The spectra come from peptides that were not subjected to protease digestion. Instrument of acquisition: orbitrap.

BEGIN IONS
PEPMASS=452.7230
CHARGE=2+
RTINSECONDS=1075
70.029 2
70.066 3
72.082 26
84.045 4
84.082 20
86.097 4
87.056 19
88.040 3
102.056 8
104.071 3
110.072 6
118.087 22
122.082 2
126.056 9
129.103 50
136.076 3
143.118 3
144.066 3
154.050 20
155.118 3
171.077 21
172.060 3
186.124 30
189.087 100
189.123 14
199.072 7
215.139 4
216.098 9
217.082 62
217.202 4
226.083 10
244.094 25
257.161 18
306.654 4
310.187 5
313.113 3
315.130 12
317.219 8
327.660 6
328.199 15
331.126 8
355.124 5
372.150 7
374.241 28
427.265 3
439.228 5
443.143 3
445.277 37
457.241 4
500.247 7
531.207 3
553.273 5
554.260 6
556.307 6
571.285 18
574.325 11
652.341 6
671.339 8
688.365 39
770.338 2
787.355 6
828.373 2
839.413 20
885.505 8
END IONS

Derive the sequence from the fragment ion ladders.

Precursor (2+) at m/z 452.7230: neutral mass 903.431 Da.

y series (read from the C-terminus; start 19.018, water plus a proton):
y1 118.087: +99.069 = V
y2 189.123: +71.036 = A
y3 317.219: +128.096 = K
y4 374.241: +57.022 = G
y5 445.277: +71.036 = A
y6 574.325: +129.048 = E
y7 688.365: +114.040 = N
MH+ minus the last y ion: 216.07 = a gap (could be C + L/I, or D + T, or E + S, in either order)

With a proton (1.007) as the starting point, the b ladder from the N-terminus reads:
b2 217.082: +216.075 = a gap (could be C + L/I, or D + T, or E + S, in either order)
b3 331.126: +114.044 = N
b5 531.207: +200.081 = a gap (could be A + E, or C + P, in either order)
b? 787.355: +256.148 = a gap (could be K + Q, in either order)
Going from the last b ion to the whole peptide (MH+ minus water): 99.07 = V

These singly charged ions give only part of the sequence: <216.075>NEAGKAV.

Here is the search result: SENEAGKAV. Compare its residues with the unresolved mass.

SE accounts for the 216.075 gap (calc. 216.075).
Calculated mass 903.430 Da; observed 903.431 Da.

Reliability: 0.99
Peak annotations: immonium V = 72.082 | immonium E-H2O = 84.045 | immonium K-NH3 = 84.082 | immonium N = 87.056 | immonium E = 102.056 | y1 = 118.087 | internal GK = 186.124 | a2 = 189.087 | y2 = 189.123 | b2-H2O = 199.072 | internal EN-CO = 216.098 | b2 = 217.082 | internal EN-H2O = 226.083 | internal EN = 244.094 | internal AGK = 257.161 | b3-H2O = 313.113 | internal NEA = 315.130 | y3 = 317.219 | internal AGKA = 328.199 | b3 = 331.126 | internal NEAG = 372.150 | y4 = 374.241 | b4-NH3 = 443.143 | y5 = 445.277 | b5 = 531.207 | y6-H2O = 556.307 | y6 = 574.325 | y7-NH3 = 671.339 | y7 = 688.365 | b8-NH3 = 770.338 | b8 = 787.355